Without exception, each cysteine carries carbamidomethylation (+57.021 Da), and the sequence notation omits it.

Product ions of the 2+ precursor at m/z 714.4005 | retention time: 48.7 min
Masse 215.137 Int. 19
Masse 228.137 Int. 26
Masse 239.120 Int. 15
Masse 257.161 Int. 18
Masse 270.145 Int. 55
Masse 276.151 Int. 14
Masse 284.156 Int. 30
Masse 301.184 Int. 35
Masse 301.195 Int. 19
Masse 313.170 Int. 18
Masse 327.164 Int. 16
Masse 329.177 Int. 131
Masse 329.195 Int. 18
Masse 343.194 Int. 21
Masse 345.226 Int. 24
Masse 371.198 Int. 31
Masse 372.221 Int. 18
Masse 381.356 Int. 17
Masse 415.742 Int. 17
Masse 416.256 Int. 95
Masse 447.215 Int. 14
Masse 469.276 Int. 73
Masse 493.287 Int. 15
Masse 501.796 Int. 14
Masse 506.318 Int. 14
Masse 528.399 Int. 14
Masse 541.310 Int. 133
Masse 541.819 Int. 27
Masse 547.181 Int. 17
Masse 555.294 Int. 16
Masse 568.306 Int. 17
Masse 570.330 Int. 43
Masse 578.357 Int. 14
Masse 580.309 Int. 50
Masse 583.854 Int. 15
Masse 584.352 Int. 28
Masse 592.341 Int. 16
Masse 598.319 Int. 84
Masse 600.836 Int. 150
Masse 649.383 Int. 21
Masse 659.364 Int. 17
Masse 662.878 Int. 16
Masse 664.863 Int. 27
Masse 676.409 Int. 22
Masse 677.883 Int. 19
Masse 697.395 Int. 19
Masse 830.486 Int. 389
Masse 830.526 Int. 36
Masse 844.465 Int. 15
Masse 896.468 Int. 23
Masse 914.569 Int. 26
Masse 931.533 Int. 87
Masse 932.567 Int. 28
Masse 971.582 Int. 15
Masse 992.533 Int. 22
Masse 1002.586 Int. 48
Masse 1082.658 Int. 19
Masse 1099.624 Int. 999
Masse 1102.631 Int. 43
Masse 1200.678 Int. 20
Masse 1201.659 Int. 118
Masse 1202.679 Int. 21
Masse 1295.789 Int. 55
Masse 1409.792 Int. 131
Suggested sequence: GGLTPATPGFLAGLR (prob. 99%)
Formula: C65H106N18O18; Matched intensity: 67%; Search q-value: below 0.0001; Source protein: Acetylornithine aminotransferase 1 (argD1, Q9AAL3); Protein's organism: Caulobacter vibrioides; Termini: one end was not made by the enzyme; Stretches of unproven order: G1-L3, P8-G9, F10-L11, G13-R15
Peaks accounted for:
* 215.137 = int. LT
* 228.137 = b3
* 270.145 = int. TPA
* 301.184 = a4
* 327.164 = int. ATPG
* 329.177 = b4
* 345.226 = y3
* 415.742 = y8++
* 416.256 = y4
* 501.796 = y10++
* 541.310 = y11-H2O++
* 580.309 = b7-H2O
* 598.319 = b7
* 600.836 = y12++
* 676.409 = y6
* 830.486 = y8
* 931.533 = y9
* 1002.586 = y10
* 1099.624 = y11
* 1200.678 = y12

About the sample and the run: Organism(s): Caulobacter vibrioides NA1000. Experimental condition: strain: NA1000; medium: PYE. Protein cleavage by trypsin. Mass spectrometer used: timsTOF Pro.